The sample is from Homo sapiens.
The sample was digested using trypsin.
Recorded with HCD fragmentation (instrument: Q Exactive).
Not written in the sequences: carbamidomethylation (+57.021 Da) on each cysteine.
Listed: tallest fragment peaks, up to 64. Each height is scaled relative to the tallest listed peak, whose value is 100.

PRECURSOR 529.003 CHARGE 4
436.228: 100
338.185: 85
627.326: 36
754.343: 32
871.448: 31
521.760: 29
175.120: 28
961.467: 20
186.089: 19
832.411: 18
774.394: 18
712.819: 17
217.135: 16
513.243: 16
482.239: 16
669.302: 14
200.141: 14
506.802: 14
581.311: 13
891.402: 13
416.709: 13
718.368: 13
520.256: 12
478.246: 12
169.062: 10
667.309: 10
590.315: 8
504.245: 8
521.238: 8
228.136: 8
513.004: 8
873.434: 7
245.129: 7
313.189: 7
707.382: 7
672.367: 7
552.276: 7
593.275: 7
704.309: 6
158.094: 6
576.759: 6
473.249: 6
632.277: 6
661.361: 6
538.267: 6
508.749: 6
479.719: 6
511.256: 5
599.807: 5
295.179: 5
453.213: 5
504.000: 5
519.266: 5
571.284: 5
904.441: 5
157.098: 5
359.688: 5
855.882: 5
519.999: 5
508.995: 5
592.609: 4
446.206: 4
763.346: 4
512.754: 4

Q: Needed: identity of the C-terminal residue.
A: Arginine, R.

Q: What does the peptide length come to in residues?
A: Length: 18 residues.

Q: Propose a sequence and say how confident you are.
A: M(ox)KKPSTSGQNFHSDVDYR (firm, 99%)

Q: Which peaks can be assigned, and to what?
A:
- 158.09: y1-NH3+
- 175.12: y1+
- 295.18: KPS-H2O internal
- 313.19: KPS internal
- 338.19: y2+
- 446.21: y7++
- 453.21: y3+
- 513.00: precursor-CH4SO++++
- 521.24: b14+++
- 538.27: b10++
- 552.28: y4+
- 576.76: y9++
- 592.61: b16+++
- 632.28: y10-NH3++
- 667.31: y5+
- 669.30: y11++
- 704.31: y12-NH3++
- 712.82: y12++
- 754.34: y6+
- 763.35: y13++
- 891.40: y7+

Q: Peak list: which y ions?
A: y1, y2, y3, y4, y5, y6, y7, y9, y11, y12 and y13.

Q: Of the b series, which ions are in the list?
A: b10, b14 and b16.

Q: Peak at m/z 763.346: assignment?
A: m/z 763.346 is y13++: the last 13 residues (TSGQNFHSDVDYR), charge 2+.